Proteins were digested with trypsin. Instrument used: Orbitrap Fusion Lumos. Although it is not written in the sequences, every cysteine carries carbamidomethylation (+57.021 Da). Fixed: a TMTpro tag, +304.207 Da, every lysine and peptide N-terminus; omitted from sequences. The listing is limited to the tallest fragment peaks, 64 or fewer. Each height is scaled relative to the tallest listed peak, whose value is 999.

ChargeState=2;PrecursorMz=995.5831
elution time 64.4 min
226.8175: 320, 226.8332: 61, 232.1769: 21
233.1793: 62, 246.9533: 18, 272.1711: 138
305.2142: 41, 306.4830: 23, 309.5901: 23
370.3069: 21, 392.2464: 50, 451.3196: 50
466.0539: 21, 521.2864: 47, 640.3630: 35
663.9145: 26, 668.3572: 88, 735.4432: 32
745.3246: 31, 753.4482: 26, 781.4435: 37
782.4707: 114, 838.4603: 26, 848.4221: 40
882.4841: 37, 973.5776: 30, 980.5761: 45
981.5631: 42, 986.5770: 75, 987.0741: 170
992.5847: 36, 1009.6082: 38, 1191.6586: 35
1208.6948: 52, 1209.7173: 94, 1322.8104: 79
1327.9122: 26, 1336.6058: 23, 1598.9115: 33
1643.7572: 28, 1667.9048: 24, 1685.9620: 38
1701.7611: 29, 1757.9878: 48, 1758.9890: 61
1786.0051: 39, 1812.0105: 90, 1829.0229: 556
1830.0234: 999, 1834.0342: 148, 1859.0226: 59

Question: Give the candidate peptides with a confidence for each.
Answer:
1. SEFITVARPYAK | secure, 99%

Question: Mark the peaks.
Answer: 305.2142 (tag ion) | 392.2464 (b1) | 451.3196 (y1) | 521.2864 (b2) | 640.3630 (a3) | 668.3572 (b3) | 735.4432 (y10^2) | 753.4482 (a4) | 781.4435 (b4) | 782.4707 (y4) | 882.4841 (b5) | 981.5631 (b6) | 986.5770 (precursor-18^2) | 987.0741 (precursor-17^2) | 992.5847 (y6-17) | 1009.6082 (y6) | 1191.6586 (b8-17) | 1208.6948 (b8) | 1209.7173 (y8) | 1322.8104 (y9) | 1598.9115 (y11)

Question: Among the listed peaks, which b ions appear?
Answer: b1, b2, b3, b4, b5, b6 and b8.

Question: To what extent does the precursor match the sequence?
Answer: Taking 995.5845 as the calculated m/z, the error equals -1.4 ppm.